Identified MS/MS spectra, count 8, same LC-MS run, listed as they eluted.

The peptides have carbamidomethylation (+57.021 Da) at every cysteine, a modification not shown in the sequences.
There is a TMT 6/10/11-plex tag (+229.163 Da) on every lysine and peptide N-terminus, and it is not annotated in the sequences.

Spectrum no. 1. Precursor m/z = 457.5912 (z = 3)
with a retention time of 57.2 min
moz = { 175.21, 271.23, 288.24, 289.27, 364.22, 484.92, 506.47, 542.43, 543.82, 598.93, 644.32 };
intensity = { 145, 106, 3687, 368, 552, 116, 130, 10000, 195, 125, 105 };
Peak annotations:
| m/z | ion |
|---|---|
| 288.24 | y2 |
| 364.22 | b4^2 |
| 542.43 | b7^2 |
| 644.32 | y5 |
Peptide call: RPEDIQDLR, firm

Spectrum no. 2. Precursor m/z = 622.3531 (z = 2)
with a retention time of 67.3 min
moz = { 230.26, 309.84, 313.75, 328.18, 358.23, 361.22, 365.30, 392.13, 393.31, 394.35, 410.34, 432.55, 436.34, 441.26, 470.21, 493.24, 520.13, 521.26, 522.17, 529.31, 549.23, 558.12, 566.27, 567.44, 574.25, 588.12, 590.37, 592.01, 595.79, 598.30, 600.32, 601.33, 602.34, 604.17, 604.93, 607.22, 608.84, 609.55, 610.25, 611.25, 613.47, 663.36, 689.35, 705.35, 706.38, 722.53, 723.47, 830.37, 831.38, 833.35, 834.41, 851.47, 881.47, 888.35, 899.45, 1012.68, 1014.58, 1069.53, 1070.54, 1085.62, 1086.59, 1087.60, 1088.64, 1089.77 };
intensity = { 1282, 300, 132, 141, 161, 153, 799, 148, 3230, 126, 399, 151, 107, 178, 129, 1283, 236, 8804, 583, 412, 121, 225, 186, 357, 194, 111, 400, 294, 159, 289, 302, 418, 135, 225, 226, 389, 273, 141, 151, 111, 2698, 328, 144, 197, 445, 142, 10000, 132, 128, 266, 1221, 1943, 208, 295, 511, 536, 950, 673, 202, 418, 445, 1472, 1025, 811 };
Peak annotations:
| m/z | ion |
|---|---|
| 365.30 | a1 |
| 393.31 | b1 |
| 394.35 | b1 isotope |
| 493.24 | a2 |
| 521.26 | b2 |
| 522.17 | b2 isotope |
| 529.31 | y5 |
| 590.37 | a3 |
| 600.32 | b3-H2O |
| 601.33 | b3-NH3 |
| 602.34 | b3-NH3 isotope |
| 613.47 | prec-H2O^2 |
| 706.38 | y7-NH3 |
| 723.47 | y7 |
| 834.41 | y8-NH3 |
| 851.47 | y8 |
| 881.47 | b6-H2O |
| 899.45 | b6 |
| 1012.68 | b7 |
| 1069.53 | b8 |
| 1070.54 | b8 isotope |
Peptide call: YQPPPSLGR, firm

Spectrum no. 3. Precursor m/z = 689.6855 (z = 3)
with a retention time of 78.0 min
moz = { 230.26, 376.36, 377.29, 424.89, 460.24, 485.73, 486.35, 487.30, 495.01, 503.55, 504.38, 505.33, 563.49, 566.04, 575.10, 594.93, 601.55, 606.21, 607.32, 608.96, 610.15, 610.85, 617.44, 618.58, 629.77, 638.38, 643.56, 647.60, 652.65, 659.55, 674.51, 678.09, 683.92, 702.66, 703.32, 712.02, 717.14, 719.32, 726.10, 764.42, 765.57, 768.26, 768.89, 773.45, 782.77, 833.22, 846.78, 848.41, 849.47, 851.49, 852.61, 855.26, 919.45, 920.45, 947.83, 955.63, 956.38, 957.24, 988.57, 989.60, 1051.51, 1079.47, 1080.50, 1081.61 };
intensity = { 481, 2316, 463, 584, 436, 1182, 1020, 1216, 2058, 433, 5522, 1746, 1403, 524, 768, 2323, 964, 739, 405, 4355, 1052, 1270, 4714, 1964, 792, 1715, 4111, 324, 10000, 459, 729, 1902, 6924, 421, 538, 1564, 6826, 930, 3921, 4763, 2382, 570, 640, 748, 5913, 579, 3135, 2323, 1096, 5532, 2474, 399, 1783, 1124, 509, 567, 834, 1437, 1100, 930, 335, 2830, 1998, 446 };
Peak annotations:
| m/z | ion |
|---|---|
| 376.36 | y1 |
| 377.29 | y1 isotope |
| 460.24 | b6^2 |
| 487.30 | y2-NH3 |
| 495.01 | y6^2 |
| 504.38 | y2 |
| 505.33 | y2 isotope |
| 575.10 | y7^2 |
| 601.55 | y8-H2O^2 |
| 606.21 | b3 |
| 608.96 | b8^2 |
| 617.44 | y3 |
| 618.58 | y3 isotope |
| 643.56 | b9-H2O^2 |
| 652.65 | b9^2 |
| 683.92 | prec-H2O^3 |
| 719.32 | b4 |
| 726.10 | b10^2 |
| 764.42 | y4 |
| 765.57 | y4 isotope |
| 773.45 | b11-H2O^2 |
| 782.77 | b11^2 |
| 846.78 | b12^2 |
| 848.41 | b5 |
| 849.47 | b5 isotope |
| 851.49 | y5 |
| 852.61 | y5 isotope |
| 919.45 | b6 |
| 920.45 | b6 isotope |
| 988.57 | y6 |
| 1079.47 | b7 |
| 1080.50 | b7 isotope |
Peptide call: ESCIEACHSFIQK, firm

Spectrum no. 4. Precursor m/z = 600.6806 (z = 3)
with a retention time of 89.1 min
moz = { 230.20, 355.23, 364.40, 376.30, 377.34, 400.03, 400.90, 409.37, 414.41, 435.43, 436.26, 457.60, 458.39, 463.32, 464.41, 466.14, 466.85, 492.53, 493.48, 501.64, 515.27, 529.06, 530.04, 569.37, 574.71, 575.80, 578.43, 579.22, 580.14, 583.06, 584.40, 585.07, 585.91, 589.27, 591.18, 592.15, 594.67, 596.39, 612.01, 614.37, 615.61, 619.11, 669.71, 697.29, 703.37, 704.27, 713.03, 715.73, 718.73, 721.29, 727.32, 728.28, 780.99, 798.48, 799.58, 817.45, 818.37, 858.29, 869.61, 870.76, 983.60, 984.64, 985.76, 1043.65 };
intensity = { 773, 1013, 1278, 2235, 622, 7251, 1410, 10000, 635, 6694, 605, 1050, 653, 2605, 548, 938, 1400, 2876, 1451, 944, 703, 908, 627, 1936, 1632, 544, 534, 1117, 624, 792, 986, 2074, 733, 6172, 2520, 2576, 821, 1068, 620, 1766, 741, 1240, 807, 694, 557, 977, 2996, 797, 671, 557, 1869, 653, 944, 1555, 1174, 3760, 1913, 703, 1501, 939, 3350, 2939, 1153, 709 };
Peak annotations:
| m/z | ion |
|---|---|
| 364.40 | b5^2 |
| 376.30 | y1 |
| 377.34 | y1 isotope |
| 400.03 | b6^2 |
| 409.37 | y5^2 |
| 435.43 | b7^2 |
| 463.32 | y2 |
| 464.41 | y2 isotope |
| 466.14 | y6^2 |
| 492.53 | b8^2 |
| 501.64 | y7^2 |
| 515.27 | b3 |
| 594.67 | prec-H2O^3 |
| 596.39 | b4-H2O or b10-H2O^2 |
| 614.37 | b4 |
| 703.37 | y4-NH3 |
| 713.03 | b12^2 |
| 727.32 | b5 |
| 728.28 | b5 isotope |
| 798.48 | b6 |
| 817.45 | y5 |
| 818.37 | y5 isotope |
| 869.61 | b7 |
| 870.76 | b7 isotope |
| 983.60 | b8 |
Peptide call: DVAVIAANPEQSK, firm

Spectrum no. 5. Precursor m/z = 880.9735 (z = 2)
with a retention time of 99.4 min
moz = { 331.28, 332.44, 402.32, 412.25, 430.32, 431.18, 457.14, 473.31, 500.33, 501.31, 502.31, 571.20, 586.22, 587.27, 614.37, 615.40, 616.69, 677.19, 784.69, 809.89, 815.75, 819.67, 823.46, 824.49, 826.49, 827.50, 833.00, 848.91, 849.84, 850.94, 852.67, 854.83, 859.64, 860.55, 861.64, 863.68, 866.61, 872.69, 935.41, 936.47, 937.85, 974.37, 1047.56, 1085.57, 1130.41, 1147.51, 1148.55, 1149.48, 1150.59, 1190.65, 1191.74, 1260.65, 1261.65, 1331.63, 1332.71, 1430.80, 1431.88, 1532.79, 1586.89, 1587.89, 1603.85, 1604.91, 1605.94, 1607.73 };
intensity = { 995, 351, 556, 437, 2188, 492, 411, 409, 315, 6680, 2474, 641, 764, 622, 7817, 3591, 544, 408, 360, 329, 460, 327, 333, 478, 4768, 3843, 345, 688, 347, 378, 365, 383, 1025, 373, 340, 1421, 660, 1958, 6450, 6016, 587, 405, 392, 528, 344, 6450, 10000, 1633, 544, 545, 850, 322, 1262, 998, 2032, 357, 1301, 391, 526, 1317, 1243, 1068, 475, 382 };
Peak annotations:
| m/z | ion |
|---|---|
| 331.28 | b1 |
| 402.32 | a2 |
| 412.25 | b2-H2O |
| 430.32 | b2 |
| 431.18 | b2 isotope |
| 457.14 | y4-NH3 |
| 473.31 | a3 |
| 501.31 | b3 |
| 502.31 | b3 isotope |
| 571.20 | y5 |
| 614.37 | b4 |
| 615.40 | b4 isotope |
| 826.49 | b6 |
| 935.41 | y9 |
| 1085.57 | b9-H2O |
| 1130.41 | y11-NH3 |
| 1147.51 | y11 |
| 1190.65 | b10 |
| 1260.65 | y12 |
| 1331.63 | y13 |
| 1430.80 | y14 |
| 1586.89 | b14 |
Peptide call: TVAIPDGYGSPAIDR, firm

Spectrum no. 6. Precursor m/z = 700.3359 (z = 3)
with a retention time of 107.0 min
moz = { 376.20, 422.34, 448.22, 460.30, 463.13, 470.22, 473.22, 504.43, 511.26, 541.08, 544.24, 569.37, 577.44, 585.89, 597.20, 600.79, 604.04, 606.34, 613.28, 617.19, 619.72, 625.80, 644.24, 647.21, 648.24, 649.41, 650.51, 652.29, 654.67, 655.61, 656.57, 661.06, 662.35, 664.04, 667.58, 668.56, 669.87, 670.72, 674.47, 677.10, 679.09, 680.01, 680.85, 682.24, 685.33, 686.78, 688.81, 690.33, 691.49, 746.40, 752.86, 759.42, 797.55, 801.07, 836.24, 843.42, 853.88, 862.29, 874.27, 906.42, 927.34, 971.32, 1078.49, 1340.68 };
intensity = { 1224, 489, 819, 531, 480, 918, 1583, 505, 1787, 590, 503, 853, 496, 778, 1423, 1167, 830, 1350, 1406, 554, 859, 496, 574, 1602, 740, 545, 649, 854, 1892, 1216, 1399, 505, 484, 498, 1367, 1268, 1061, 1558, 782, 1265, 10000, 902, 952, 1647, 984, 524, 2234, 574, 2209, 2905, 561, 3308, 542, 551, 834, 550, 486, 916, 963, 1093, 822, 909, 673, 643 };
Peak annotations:
| m/z | ion |
|---|---|
| 460.30 | y4 |
| 511.26 | y9^2 |
| 597.20 | b10^2 |
| 613.28 | y11^2 |
| 644.24 | y6-H2O |
| 647.21 | b5 |
| 648.24 | b5 isotope |
| 662.35 | y6 |
| 670.72 | b11^2 |
| 677.10 | y12^2 |
| 746.40 | b6 |
| 759.42 | y7 |
| 874.27 | b7 |
| 906.42 | y8 |
| 927.34 | b16^2 |
| 1340.68 | b11 |
Peptide call: AGSAMVQM(ox)GDFPMADVAR, good

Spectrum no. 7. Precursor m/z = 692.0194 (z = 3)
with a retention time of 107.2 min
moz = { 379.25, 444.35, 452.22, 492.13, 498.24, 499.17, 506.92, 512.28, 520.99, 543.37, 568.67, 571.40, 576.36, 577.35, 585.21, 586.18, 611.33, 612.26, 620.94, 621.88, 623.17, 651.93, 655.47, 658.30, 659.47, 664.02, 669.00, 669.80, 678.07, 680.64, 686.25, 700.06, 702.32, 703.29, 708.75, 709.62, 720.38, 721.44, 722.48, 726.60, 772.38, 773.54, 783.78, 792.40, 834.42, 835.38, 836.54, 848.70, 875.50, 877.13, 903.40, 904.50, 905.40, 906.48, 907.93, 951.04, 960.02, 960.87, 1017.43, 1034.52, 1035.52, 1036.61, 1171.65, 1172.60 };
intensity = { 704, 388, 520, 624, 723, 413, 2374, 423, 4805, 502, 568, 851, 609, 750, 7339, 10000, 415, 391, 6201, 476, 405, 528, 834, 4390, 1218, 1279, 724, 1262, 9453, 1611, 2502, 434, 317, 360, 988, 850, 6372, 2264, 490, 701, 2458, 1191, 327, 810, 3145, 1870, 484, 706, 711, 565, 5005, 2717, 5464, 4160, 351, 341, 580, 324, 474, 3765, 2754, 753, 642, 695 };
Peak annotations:
| m/z | ion |
|---|---|
| 379.25 | y3 |
| 444.35 | b2 |
| 520.99 | b7^2 |
| 543.37 | b3 |
| 585.21 | b8^2 |
| 586.18 | y10^2 |
| 620.94 | b9^2 |
| 651.93 | y11^2 |
| 658.30 | b4 |
| 659.47 | b4 isotope |
| 678.07 | b10^2 |
| 686.25 | prec-H2O^3 |
| 702.32 | y6-H2O |
| 703.29 | y6-NH3 |
| 708.75 | y12^2 |
| 720.38 | y6 |
| 721.44 | y6 isotope |
| 772.38 | b5 |
| 773.54 | b5 isotope |
| 834.42 | y7 |
| 835.38 | y7 isotope |
| 877.13 | b14^2 |
| 903.40 | b6 |
| 904.50 | b6 isotope |
| 905.40 | y8 |
| 1017.43 | y9-NH3 |
| 1034.52 | y9 |
| 1035.52 | y9 isotope |
| 1171.65 | y10 |
Peptide call: TLVDNMHEANPMLGFR, firm

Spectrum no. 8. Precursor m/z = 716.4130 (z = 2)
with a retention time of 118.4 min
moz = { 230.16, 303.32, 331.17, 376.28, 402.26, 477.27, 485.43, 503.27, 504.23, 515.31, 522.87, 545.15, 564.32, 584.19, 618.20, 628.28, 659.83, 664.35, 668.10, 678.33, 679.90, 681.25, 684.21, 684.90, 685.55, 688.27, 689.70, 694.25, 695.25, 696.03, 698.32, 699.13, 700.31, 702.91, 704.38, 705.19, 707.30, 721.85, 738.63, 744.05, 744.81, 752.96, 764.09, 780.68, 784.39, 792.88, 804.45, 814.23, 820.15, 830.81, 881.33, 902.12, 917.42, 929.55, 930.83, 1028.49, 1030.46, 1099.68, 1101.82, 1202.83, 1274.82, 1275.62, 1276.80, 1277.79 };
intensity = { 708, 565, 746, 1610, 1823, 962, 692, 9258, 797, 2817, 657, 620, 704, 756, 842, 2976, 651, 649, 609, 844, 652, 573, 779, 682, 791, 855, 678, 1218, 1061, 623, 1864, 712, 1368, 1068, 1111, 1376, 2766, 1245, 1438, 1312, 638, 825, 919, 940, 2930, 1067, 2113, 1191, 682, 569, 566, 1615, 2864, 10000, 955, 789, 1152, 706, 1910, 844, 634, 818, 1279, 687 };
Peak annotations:
| m/z | ion |
|---|---|
| 303.32 | a1 |
| 331.17 | b1 |
| 402.26 | b2 |
| 485.43 | y5-H2O |
| 503.27 | y5 |
| 504.23 | y5 isotope |
| 515.31 | b3 |
| 618.20 | y6 |
| 628.28 | b4 |
| 707.30 | prec-H2O^2 |
| 804.45 | y7 |
| 814.23 | b5 |
| 917.42 | y8 |
| 929.55 | b6 |
| 1028.49 | b7 |
| 1030.46 | y9 |
| 1099.68 | b8 |
| 1101.82 | y10 |
Peptide call: TAIIWDVATGR, firm

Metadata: The sample was taken from Paratrimastix pyriformis. Recorded for this sample: material: cells; tmt channels: differential centrifugation subcellular fractions (LOPIT). The digestion used trypsin. These are CID spectra acquired on Orbitrap Fusion. Expect fragment mass errors of up to 0.5 m/z.